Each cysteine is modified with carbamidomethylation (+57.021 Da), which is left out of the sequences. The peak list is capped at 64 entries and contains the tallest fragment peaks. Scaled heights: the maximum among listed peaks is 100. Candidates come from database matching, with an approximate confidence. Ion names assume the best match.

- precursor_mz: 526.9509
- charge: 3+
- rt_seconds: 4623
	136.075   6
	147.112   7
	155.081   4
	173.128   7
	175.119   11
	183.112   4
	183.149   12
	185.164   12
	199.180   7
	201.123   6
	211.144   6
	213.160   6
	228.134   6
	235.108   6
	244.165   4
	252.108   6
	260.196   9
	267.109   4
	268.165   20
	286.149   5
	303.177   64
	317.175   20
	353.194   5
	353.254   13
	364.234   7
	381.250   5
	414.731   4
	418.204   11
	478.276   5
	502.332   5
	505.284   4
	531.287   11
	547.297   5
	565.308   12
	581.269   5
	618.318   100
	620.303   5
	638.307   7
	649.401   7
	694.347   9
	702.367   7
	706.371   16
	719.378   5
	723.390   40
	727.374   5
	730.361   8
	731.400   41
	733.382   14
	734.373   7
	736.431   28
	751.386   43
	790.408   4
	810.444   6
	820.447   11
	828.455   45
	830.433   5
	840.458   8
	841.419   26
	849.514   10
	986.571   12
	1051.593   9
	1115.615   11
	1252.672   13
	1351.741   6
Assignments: 175.119: y1, 303.177: y2, 418.204: y3, 531.287: y4, 618.318: y5, 731.400: y6, 828.455: y7, 414.731: y7²⁺, 733.382: y12²⁺, 364.234: b3, 478.276: b4, 565.308: b5, 751.386: b6, 286.149: y2-NH3, 810.444: y7-H2O, 547.297: b5-H2O, 830.433: b7-H2O, 694.347: b12-NH3²⁺, 199.180: a2, 723.390: a6, 173.128: int(LS-CO), 183.112: int(LS-H2O), 183.149: int(PL-CO), 201.123: int(LS), 211.144: int(PL), 252.108: int(HN)
Leading candidate: LLHNSWPLSLDQR - almost certain
Formula: C71H111N21O20
Calculated monoisotopic mass: 1577.8314 Da
Error: -0.4 ppm
Share of listed intensity explained: 58%
Bonds covered: 11 of 12
Protein match: Androglobin domain-containing protein (g.507, A0A1B6FKZ7)
Residues: 269-281
Measured neutral mass: 1577.831 Da

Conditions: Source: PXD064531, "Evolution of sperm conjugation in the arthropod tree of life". Protein digestion was performed with trypsin. The spectra were recorded on Orbitrap Fusion Lumos.